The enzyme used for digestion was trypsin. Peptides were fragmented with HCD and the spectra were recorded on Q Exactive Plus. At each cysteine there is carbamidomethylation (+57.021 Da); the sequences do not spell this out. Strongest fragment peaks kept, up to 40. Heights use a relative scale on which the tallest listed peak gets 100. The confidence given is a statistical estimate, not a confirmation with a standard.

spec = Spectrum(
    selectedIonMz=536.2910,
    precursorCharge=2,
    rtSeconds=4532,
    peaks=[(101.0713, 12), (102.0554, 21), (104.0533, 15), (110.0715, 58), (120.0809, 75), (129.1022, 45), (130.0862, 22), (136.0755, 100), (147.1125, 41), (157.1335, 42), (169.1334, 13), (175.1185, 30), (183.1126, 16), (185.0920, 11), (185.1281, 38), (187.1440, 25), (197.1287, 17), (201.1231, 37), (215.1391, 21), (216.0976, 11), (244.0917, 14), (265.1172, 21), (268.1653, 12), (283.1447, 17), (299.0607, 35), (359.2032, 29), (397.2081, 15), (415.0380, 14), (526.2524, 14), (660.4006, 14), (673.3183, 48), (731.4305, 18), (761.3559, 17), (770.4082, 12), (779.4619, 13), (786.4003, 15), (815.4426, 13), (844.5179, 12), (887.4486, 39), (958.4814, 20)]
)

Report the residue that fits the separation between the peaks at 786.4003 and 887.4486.
The difference is 101.0483, which corresponds to threonine (T), residue mass 101.0477.

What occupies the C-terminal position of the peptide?
Lysine, i.e. K.

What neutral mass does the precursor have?
That works out to 1070.567 Da: (m/z − 1.00728) × 2.

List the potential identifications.
* LATLFESYK	secure

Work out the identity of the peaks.
Imm-Y 136.0755, Imm-F 120.0809, y5 673.3183, y1-H2O 129.1022, a2 157.1335, y1 147.1125, y7 887.4486, b2 185.1281, internal-TL-CO 187.1440, y1-NH3 130.0862, internal-TL 215.1391, Imm-E 102.0554, y8 958.4814, internal-TL-H2O 197.1287, y6 786.4003, y3 397.2081, y4 526.2524, b3-H2O 268.1653

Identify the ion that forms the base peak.
Ion Imm-Y is the peak at m/z 136.0755: the immonium ion of tyrosine.